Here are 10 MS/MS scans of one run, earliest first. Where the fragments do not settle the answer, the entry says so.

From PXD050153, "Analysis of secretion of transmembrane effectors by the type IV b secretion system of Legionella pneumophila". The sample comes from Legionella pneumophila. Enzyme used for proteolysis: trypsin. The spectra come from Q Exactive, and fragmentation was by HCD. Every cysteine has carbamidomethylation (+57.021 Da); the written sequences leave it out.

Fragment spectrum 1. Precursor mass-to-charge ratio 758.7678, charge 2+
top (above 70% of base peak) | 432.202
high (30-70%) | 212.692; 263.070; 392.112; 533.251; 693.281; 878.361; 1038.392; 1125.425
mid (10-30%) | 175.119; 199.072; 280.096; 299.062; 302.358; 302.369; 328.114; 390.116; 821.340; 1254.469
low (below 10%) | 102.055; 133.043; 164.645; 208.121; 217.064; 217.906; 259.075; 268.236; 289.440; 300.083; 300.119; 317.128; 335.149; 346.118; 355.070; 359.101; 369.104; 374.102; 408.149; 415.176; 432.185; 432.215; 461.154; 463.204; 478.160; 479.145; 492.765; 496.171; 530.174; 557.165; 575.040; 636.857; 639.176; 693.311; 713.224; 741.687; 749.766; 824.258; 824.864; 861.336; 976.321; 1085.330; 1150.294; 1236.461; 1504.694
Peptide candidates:
* M[Oxidation]DESCGQCTPCR: 99%
Share of listed intensity explained: 71%
Bonds covered: 10 of 11
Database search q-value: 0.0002
Precursor neutral mass: 1515.521 Da
Labelled peaks: imm E 102.055, imm C(cam) 133.043, y1 175.119, b2-CH4SO 199.072, b2 263.070, b3-CH4SO 328.114, y2 335.149, CGQ internal 346.118, b3-H2O 374.102, b3 392.112, y3-NH3 415.176, y3 432.202, b4 479.145, y4 533.251, b5 639.176, y5 693.281, parent-H2O²⁺ 749.766, y6 821.340, b7 824.258, y7-NH3 861.336, y7 878.361, y8 1038.392, b9 1085.330, y9 1125.425, y10-H2O 1236.461, y10 1254.469

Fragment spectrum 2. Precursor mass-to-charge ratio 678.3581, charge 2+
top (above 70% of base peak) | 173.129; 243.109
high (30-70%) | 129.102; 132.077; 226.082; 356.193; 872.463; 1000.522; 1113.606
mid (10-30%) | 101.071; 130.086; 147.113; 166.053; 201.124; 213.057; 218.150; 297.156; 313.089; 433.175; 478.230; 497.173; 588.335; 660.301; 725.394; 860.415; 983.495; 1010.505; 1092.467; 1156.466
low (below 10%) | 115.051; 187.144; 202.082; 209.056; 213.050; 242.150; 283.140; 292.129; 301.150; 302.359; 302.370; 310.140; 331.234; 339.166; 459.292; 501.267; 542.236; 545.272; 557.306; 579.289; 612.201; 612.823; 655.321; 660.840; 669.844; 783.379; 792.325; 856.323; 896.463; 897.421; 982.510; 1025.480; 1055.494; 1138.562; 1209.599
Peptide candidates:
* NQIQFHEQLAK: 99%
Share of listed intensity explained: 54%
Bonds covered: 9 of 10
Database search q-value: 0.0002
Precursor neutral mass: 1354.702 Da
Labelled peaks: imm Q 101.071, y1-H2O 129.102, y1-NH3 130.086, y1 147.113, y2-NH3 201.124, y2 218.150, b2-NH3 226.082, QI internal 242.150, b2 243.109, y3 331.234, b3-NH3 339.166, b3 356.193, y4 459.292, QFHE internal 542.236, y9²⁺ 557.306, y5 588.335, y10-NH3²⁺ 612.823, parent-NH3²⁺ 669.844, y6 725.394, y7 872.463, b7 897.421, y8-H2O 982.510, y8-NH3 983.495, y8 1000.522, b8 1025.480, y9 1113.606, b9 1138.562, b10 1209.599

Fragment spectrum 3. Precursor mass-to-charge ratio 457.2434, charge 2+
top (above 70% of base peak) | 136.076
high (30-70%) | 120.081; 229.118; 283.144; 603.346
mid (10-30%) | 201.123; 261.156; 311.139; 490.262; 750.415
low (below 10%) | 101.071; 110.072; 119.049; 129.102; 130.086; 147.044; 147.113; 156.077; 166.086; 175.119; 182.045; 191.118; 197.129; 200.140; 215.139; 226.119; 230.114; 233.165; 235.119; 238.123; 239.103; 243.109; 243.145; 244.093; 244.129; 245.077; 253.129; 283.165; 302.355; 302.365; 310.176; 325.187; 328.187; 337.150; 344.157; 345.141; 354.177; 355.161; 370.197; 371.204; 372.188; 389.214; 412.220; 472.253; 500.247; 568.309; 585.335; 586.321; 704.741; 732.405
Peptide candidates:
* YFLTQNK: 99%
Share of listed intensity explained: 73%
Bonds covered: 6 of 6
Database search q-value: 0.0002
Precursor neutral mass: 912.472 Da
Labelled peaks: imm Q 101.071, imm F 120.081, y1-H2O 129.102, y1-NH3 130.086, imm Y 136.076, y1 147.113, LT-H2O internal 197.129, LT internal 215.139, TQ internal 230.114, QN internal 243.109, y2-H2O 243.145, y2-NH3 244.129, y2 261.156, a2 283.144, b2 311.139, TQN internal 344.157, y3-H2O 371.204, y3-NH3 372.188, y3 389.214, y4-H2O 472.253, y4 490.262, y5-H2O 585.335, y5-NH3 586.321, y5 603.346, y6-H2O 732.405, y6 750.415

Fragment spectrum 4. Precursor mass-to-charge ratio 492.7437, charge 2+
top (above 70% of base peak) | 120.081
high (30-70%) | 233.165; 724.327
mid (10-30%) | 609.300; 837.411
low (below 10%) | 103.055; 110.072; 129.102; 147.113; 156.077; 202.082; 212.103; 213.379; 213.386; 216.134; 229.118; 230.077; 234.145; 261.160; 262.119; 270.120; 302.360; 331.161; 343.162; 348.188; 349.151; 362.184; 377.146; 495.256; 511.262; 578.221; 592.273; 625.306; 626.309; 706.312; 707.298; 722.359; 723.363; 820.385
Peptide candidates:
* FLDNFNSK: 99%
Share of listed intensity explained: 89%
Bonds covered: 7 of 7
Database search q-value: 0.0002
Precursor neutral mass: 983.473 Da
Labelled peaks: imm F 120.081, y1-H2O 129.102, y1 147.113, NS internal 202.082, y2-H2O 216.134, LD internal 229.118, DN internal 230.077, a2 233.165, y2 234.145, b2 261.160, NF internal 262.119, y3-NH3 331.161, LDN internal 343.162, y3 348.188, FNS internal 349.151, DNF internal 377.146, y4 495.256, y5-NH3 592.273, y5 609.300, y6-H2O 706.312, y6-NH3 707.298, y6 724.327, y7-NH3 820.385, y7 837.411

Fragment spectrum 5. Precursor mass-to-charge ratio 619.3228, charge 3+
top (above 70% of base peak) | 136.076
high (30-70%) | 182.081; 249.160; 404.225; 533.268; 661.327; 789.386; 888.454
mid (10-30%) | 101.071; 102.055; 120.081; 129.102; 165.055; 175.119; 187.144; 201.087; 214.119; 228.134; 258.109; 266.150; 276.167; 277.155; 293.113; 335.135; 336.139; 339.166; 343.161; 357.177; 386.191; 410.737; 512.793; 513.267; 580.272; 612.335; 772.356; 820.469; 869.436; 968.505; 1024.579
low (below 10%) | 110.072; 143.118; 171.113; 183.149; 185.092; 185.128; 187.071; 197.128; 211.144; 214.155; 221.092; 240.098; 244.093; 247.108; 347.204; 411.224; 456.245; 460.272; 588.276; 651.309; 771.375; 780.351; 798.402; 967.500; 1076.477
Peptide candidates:
* VNELGVGEAVVQQQ[Deamidated]GATR: 98%
Share of listed intensity explained: 44%
Bonds covered: 15 of 17
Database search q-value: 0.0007
Precursor neutral mass: 1854.947 Da
Labelled peaks: imm Q 101.071, imm E 102.055, y1 175.119, b2 214.119, GEA-H2O internal 240.098, GEA internal 258.109, y2 276.167, NEL-H2O internal 339.166, b3 343.161, y3 347.204, NEL internal 357.177, y7-H2O²⁺ 386.191, y4 404.225, b4 456.245, b5 513.267, y5 533.268, b6 612.335, y6 661.327, y7-H2O 771.375, y7-NH3 772.356, y7 789.386, b8 798.402, b9 869.436, y8 888.454, b10 968.505

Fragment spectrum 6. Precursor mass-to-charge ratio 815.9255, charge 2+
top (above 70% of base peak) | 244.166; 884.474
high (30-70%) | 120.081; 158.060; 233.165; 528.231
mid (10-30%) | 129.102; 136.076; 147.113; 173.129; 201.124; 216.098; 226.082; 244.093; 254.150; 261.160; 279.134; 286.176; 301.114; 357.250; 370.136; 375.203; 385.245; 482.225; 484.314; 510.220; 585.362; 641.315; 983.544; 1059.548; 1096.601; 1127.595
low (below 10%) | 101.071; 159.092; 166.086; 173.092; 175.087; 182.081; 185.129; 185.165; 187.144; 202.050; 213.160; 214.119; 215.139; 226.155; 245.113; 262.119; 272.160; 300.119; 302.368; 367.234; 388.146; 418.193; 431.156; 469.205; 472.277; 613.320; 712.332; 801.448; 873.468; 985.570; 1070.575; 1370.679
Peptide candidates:
* LFNQ[Deamidated]GSVPSDLDIPK: 70%
* LFNQGSVPSDLDIPK selected as M+1: 15%
A deamidated peptide is hard to tell from a heavier isotope of the unmodified one.
Precursor neutral mass: 1629.836 Da
Labelled peaks under the best match: imm F 120.081, y1-H2O 129.102, y1 147.113, NQ[Deamidated]-CO internal 216.098, y2-H2O 226.155, a2 233.165, NQ[Deamidated] internal 244.093, y2 244.166, b2 261.160, FN internal 262.119, PSD internal 300.119, NQ[Deamidated]G internal 301.114, y3 357.250, b3 375.203, NQ[Deamidated]GS internal 388.146, y4 472.277, PSDLD internal 528.231, y5 585.362, PSDLDI internal 641.315, y8 884.474, y9 983.544, y10 1070.575, y11 1127.595, y13 1370.679

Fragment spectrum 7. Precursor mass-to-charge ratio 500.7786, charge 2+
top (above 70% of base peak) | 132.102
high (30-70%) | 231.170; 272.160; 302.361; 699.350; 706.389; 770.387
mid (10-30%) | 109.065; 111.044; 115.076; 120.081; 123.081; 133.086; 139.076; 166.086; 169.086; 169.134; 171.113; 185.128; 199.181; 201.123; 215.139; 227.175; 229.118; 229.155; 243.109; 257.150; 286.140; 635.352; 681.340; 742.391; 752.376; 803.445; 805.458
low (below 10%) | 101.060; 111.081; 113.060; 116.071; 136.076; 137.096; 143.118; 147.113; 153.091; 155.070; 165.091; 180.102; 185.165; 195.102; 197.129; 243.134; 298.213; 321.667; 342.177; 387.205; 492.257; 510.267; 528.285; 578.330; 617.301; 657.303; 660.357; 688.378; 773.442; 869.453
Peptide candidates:
* LM[Oxidation]GPLGGGAVL: 60%
Precursor neutral mass: 999.543 Da
Labelled peaks: y1 132.102, b2-CH4SO 197.129, y2 231.170, GGGA internal 243.109, b5 528.285, b7-CH4SO 578.330, b8-CH4SO 635.352, b8-H2O 681.340, b8 699.350, b9-CH4SO 706.389, a9 742.391, b9-H2O 752.376, b9 770.387, b10-CH4SO 805.458, b10 869.453

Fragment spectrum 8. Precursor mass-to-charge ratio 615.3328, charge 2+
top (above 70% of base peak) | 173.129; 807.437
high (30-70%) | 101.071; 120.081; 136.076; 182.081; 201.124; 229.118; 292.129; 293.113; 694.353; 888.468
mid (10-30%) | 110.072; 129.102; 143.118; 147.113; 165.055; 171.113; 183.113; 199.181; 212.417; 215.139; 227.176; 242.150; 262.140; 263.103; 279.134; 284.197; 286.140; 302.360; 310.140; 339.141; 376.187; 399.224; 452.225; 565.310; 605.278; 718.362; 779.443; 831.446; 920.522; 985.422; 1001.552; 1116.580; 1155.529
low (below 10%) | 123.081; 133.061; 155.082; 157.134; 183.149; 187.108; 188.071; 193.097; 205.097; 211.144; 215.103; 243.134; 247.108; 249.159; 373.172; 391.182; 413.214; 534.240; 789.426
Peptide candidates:
* IDLGLLAE[Methyl]EDK: 90%
Share of listed intensity explained: 26%
Bonds covered: 10 of 10
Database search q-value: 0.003
Precursor neutral mass: 1228.651 Da
Labelled peaks: y1-H2O 129.102, y1 147.113, a2 201.124, b2 229.118, y2 262.140, LGL internal 284.197, DLG internal 286.140, y3-H2O 373.172, y3 391.182, b4 399.224, y4 534.240, y5 605.278, y6 718.362, y7 831.446, y8 888.468, y9 1001.552, y10 1116.580

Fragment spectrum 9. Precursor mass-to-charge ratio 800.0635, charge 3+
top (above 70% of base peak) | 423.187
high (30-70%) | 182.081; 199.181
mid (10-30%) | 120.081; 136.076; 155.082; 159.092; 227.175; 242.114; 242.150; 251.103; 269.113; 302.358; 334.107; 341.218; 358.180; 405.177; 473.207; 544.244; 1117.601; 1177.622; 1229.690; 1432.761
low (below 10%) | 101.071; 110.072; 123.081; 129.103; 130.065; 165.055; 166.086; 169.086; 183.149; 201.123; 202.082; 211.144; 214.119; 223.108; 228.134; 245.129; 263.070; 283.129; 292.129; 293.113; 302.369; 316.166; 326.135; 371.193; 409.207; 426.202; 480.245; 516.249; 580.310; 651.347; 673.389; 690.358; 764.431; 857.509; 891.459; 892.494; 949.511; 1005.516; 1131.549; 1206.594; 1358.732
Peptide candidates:
* LINSPDINHLPFAPIM[Oxidation]DAPGSY: 90%
Share of listed intensity explained: 66%
Bonds covered: 8 of 21
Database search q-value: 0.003
Precursor neutral mass: 2397.169 Da
Labelled peaks: imm H 110.072, imm F 120.081, imm Y 136.076, PG internal 155.082, y1 182.081, LP-CO internal 183.149, a2 199.181, NS internal 202.082, LP internal 211.144, b2 227.175, IN internal 228.134, PGS internal 242.114, PF internal 245.129, y2-H2O 251.103, M[Oxidation]D internal 263.070, y2 269.113, PFA internal 316.166, y3 326.135, M[Oxidation]DA internal 334.107, b3 341.218, PIM[Oxidation] internal 358.180, y4-H2O 405.177, y4 423.187, PIM[Oxidation]D internal 473.207, PIM[Oxidation]DA internal 544.244, PDINHL internal 690.358, b10 1117.601, b13 1432.761

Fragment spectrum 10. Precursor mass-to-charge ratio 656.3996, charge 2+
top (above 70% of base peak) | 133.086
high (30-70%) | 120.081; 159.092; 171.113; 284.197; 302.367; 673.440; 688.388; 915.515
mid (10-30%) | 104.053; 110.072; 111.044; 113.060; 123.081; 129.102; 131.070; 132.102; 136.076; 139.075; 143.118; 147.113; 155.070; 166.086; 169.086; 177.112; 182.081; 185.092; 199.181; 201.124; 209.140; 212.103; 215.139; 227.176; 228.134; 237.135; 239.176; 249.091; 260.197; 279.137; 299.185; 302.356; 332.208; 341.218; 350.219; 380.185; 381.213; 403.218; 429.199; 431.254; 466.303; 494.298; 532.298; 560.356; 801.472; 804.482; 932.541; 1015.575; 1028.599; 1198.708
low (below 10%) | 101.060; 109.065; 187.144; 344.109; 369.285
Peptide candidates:
* IGLLNIGVE[Methyl]EIK: 45%
* IGLLNIGVEE[Methyl]IK: 45%
The fragments leave the site open.
Precursor neutral mass: 1310.785 Da
Labelled peaks under the best match: y1-H2O 129.102, a2 143.118, y1 147.113, b2 171.113, y2 260.197, b3 284.197, LLN internal 341.218, GVE[Methyl]E internal 429.199, b5-NH3 494.298, y4 532.298, y6 688.388, y7 801.472, y8 915.515, y9 1028.599, y11 1198.708